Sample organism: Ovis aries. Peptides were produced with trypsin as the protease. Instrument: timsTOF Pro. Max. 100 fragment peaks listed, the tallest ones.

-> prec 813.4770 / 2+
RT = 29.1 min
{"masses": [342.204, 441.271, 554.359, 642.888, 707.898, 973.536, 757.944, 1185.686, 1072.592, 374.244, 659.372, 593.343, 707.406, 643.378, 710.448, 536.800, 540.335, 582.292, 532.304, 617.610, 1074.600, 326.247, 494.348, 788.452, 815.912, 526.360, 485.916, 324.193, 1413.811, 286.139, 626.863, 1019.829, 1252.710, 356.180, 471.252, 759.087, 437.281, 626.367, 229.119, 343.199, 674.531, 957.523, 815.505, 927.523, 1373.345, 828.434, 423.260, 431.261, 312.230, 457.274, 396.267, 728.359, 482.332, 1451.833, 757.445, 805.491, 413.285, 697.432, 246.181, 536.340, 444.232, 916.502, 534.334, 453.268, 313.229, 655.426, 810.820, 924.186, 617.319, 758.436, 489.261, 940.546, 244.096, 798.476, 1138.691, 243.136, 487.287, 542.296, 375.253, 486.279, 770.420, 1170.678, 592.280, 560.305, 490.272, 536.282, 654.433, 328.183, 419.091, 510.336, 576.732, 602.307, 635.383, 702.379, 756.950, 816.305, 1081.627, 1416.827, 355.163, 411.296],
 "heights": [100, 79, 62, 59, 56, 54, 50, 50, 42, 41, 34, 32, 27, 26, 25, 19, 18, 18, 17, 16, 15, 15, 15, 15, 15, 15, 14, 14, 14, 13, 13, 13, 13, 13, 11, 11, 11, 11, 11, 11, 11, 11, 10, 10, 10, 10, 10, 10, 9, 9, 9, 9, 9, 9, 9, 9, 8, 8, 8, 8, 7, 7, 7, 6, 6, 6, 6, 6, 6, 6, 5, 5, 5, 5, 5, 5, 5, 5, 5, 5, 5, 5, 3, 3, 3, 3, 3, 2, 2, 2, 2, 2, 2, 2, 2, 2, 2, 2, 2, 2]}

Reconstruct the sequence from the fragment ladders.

Precursor (2+) at m/z 813.4770: neutral mass 1624.939 Da.

y series | from C-terminus | start H2O + H+ (19.018):
y2 246.181: +227.163 = possibly K + V (order not shown)
y3 374.244: +128.063 = Q
y4 489.261: +115.017 = D
y5 560.305: +71.044 = A
y6 659.372: +99.067 = V
y8 916.502: +257.130 = possibly A + W, or E + K, or R + T (order not shown)
y9 973.536: +57.034 = G
y10 1072.592: +99.056 = V
y11 1185.686: +113.094 = L/I
y13 1413.811: +228.125 = possibly D + L/I, or E + V (order not shown)
The last y ion falls 212.14 short of MH+, which corresponds to possibly L/I + V (order not shown)

b series, N-terminal end first, starting from the mass of a proton (1.007):
b(n) 342.204: +341.197 = a gap, not read here
b(n) 441.271: +99.067 = V
b(n) 554.359: +113.088 = L/I
b(n) 710.448: +156.089 = possibly R, or G + V (order not shown)
b(n) 1252.710: +542.262 = a gap, not read here
Going from the last b ion to the whole peptide (MH+ minus water): 355.23 = a gap, not read here

The complement of y 1413.811 lies 129.06 from b 342.204: E

The steps fix <212.14>EVLVG<257.130>VADQ<227.163>, where a mass stands for residues that they leave open. Leu and Ile weigh the same, so both are written L.

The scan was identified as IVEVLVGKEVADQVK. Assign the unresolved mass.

IV accounts for the 212.14 gap (calc. 212.152).
KE accounts for the 257.130 gap (calc. 257.138).
VK accounts for the 227.163 gap (calc. 227.163).
Peptide mass: 1624.940 Da (calculated).

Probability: 99%
Explained peaks:
- 229.119: VE internal
- 244.096: DQ internal
- 246.181: y2
- 286.139: VAD internal
- 312.230: VLV internal
- 324.193: b3-H2O
- 342.204: b3
- 374.244: y3
- 423.260: b4-H2O
- 441.271: b4
- 471.252: y4-H2O
- 489.261: y4
- 526.360: a5
- 536.340: b5-H2O
- 536.800: y10 2+
- 542.296: y5-H2O
- 554.359: b5
- 560.305: y5
- 593.343: y11 2+
- 626.863: b12 2+
- 642.888: y12 2+
- 659.372: y6
- 707.406: y13 2+
- 710.448: b7
- 756.950: y14 2+
- 916.502: y8
- 973.536: y9
- 1072.592: y10
- 1185.686: y11
- 1252.710: b12
- 1413.811: y13